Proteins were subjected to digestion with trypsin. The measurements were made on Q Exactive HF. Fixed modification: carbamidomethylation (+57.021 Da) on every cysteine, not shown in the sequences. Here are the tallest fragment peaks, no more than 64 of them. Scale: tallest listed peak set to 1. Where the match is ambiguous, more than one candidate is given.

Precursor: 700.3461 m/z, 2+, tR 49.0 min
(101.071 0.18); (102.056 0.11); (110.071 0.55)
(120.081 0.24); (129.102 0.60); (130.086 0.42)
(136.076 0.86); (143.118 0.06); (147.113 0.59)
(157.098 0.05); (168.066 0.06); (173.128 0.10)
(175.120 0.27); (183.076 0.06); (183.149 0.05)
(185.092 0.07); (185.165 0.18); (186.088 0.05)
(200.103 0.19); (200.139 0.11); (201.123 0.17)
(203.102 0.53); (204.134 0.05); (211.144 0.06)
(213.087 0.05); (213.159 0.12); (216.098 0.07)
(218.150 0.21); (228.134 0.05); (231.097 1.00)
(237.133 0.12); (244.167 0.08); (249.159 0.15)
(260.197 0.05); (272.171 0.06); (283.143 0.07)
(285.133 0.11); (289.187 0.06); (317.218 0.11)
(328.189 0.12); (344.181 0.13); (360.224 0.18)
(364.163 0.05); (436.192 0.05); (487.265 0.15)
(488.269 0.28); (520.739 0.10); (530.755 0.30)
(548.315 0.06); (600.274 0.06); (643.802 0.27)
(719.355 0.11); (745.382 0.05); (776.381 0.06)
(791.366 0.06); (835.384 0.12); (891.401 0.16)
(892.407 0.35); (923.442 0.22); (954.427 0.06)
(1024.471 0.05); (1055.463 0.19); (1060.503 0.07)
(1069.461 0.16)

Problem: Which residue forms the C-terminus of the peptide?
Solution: Residue: lysine (K).

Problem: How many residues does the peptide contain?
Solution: Length: 13 residues.

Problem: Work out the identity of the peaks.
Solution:
| m/z | ion |
|---|---|
| 147.113 | y1 +K |
| 218.150 | y2 +A |
| 289.187 | y3 +A |
| 360.224 | y4 +A |
| 776.381 | y8 |
| 923.442 | y9 +F |
| 1060.503 | y10 +H |
| 530.755 | y10^2 |
| 643.802 | y12^2 +PE |
| 211.144 | b2 +IP |
| 520.739 | b9^2 |
| 129.102 | y1-H2O |
| 130.086 | y1-NH3 |
| 200.139 | y2-H2O |
| 201.123 | y2-NH3 |
| 183.149 | a2 |
| 364.163 | int PEH |
| 102.056 | E immonium |
| 110.071 | H immonium |
| 120.081 | F immonium |

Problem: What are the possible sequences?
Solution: IPEHFDSVDAAAK
How sure: high
Could also be: none

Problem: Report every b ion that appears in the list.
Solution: b2 and b9.

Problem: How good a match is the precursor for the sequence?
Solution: The error is -0.2 ppm relative to the theoretical m/z of 700.3462.